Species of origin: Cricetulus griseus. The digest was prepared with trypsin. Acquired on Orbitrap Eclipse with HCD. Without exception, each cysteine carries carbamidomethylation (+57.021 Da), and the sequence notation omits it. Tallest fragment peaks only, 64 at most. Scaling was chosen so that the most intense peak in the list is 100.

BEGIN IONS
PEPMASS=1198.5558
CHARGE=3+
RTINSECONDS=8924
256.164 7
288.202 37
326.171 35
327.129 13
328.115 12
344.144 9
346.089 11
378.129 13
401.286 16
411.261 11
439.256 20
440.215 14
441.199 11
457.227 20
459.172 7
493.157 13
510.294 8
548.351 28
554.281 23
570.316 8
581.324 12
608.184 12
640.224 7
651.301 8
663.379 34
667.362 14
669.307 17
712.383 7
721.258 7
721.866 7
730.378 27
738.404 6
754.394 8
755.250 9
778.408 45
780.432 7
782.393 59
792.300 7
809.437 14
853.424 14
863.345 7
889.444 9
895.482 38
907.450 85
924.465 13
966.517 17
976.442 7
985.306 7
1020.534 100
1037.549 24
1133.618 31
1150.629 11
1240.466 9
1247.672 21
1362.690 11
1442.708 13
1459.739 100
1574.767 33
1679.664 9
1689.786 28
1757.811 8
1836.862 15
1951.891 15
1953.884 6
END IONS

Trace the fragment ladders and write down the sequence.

A precursor at m/z 1198.5558 with charge 3+ means a neutral mass of 3592.646 Da.

Series: y; read from: C-terminus; start: water plus a proton (19.018):
y2 288.202: +269.184 = tentatively L/I + R, order unknown
y3 401.286: +113.084 = L/I
y4 548.351: +147.065 = F
y5 663.379: +115.028 = D
y6 778.408: +115.029 = D
y7 907.450: +129.042 = E
y8 1020.534: +113.084 = L/I
y9 1133.618: +113.084 = L/I
y10 1247.672: +114.054 = N
y11 1362.690: +115.018 = D
y12 1459.739: +97.049 = P
y13 1574.767: +115.028 = D
y14 1689.786: +115.019 = D
y15 1836.862: +147.076 = F
y16 1951.891: +115.029 = D
Interval from the last y ion to the full peptide (MH+): 1641.76 = an unassigned stretch

b ladder as read from the N-terminus, with a proton (1.007) as the base:
b 457.227: +456.220 = an unassigned stretch
b 554.281: +97.054 = P
b 669.307: +115.026 = D
b 782.393: +113.086 = L/I
b 895.482: +113.089 = L/I
b 966.517: +71.035 = A
b 1037.549: +71.032 = A
b 1150.629: +113.080 = L/I
b 1757.811: +607.182 = an unassigned stretch

From b 1150.629, y 1951.891 and the neutral mass: 492.14 = an unassigned stretch

These steps get as far as (456.220 Da)PDLLAAL(492.14 Da)DFDDPDNLLEDDFL(269.184 Da), leaving the gaps open. L is written for L/I.

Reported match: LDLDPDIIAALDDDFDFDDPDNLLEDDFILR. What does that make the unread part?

- LDLD: calculated 456.222, observed 456.220
- DDDF: calculated 492.149, observed 492.14
- LR: calculated 269.185, observed 269.184
The peptide's calculated mass is 3592.662 Da.

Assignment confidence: 0.99
Assignments: y2 at 288.202; y3 at 401.286; y4 at 548.351; y5 at 663.379; y6 at 778.408; y7 at 907.450; y8 at 1020.534; y9 at 1133.618; y10 at 1247.672; y11 at 1362.690; y12 at 1459.739; y12++ at 730.378; y13 at 1574.767; y14 at 1689.786; y15 at 1836.862; y16 at 1951.891; y16++ at 976.442; b4 at 457.227; b5 at 554.281; b6 at 669.307; b7 at 782.393; b8 at 895.482; b9 at 966.517; b10 at 1037.549; b11 at 1150.629; b16 at 1757.811; y7-H2O at 889.444; y12-NH3 at 1442.708; y12-NH3++ at 721.866; b6-H2O at 651.301; a7 at 754.394; int(IAA) at 256.164; int(LDP) at 326.171; int(PDN) at 327.129; int(DPD) at 328.115; int(DLD) at 344.144; int(DDD) at 346.089; int(DDF) at 378.129; int(PDII) at 439.256; int(PDNL) at 440.215; int(DLDP) at 441.199; int(LDDD) at 459.172; int(DDDF) at 493.157; int(PDIIA) at 510.294; int(PDIIAA) at 581.324